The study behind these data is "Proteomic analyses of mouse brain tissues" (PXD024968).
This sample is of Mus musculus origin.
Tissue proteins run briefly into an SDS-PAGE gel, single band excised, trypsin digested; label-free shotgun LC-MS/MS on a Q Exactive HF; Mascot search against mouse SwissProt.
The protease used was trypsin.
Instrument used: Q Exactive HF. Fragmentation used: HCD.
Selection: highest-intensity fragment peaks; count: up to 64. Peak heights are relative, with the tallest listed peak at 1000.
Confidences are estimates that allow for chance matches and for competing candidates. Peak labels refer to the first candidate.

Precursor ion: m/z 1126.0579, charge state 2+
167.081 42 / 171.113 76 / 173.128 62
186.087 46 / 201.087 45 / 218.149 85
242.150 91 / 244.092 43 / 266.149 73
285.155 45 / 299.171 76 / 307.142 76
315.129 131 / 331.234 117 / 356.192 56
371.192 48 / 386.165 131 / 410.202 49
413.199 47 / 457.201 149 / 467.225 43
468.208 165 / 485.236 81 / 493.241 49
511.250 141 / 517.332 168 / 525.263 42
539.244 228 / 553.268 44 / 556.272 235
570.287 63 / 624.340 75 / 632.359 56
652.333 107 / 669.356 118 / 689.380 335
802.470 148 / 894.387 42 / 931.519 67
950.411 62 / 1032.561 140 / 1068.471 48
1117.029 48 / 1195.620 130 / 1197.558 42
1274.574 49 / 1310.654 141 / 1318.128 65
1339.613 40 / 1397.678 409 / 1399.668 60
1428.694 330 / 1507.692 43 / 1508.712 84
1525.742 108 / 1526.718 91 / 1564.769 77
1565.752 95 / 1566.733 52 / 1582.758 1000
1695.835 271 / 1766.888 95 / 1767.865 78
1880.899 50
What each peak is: 1582.758 (y15), 1397.678 (y13), 689.380 (y7), 1695.835 (y16), 556.272 (b6), 539.244 (b6-NH3), 517.332 (y5), 468.208 (b5-NH3), 802.470 (y8), 1310.654 (y12), 1032.561 (y10), 386.165 (int. AAEN), 315.129 (int. AEN), 1195.620 (y11), 669.356 (b7), 331.234 (y3), 1525.742 (y14), 652.333 (b7-NH3), 1565.752 (y15-NH3), 1766.888 (y17), 242.150 (b3), 218.149 (y2), 1508.712 (y14-NH3), 485.236 (b5), 1564.769 (y15-H2O), 171.113 (b2), 299.171 (int. NAI), 931.519 (y9), 632.359 (y6), 356.192 (int. NAIG), 1880.899 (y18), 371.192 (b4), 186.087 (int. NA), 201.087 (int. AE), 467.225 (b5-H2O), 244.092 (int. EN)
Interpretation: VAAENAIGQSDYTEIGDSVLAK
Certainty: 0.99
Also possible: n/a
Modifications: none | Error: -0.1 ppm | Protein: Titin (Ttn, A2ASS6) | Position in protein: 15946-15967 | Precursor neutral mass: 2250.101 Da | Order not fixed by the main ion series: V1-A2, S18-V19, A21-K22